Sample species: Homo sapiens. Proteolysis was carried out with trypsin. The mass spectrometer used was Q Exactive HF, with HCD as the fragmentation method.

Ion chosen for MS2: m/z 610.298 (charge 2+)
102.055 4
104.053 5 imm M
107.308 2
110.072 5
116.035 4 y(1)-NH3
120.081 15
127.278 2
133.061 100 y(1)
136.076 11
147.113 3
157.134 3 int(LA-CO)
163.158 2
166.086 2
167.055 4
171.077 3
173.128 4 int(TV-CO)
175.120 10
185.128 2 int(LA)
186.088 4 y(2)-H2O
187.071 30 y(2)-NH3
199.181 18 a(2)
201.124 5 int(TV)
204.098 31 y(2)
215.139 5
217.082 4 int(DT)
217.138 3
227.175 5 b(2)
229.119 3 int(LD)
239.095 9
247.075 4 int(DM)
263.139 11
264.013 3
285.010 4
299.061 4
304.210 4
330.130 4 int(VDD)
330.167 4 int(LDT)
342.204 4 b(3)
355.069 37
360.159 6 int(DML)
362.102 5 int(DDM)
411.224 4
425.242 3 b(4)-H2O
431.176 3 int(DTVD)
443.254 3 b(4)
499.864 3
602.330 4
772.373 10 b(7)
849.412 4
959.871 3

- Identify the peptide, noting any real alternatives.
  LLDTVDDMLAN (prob. 0.99)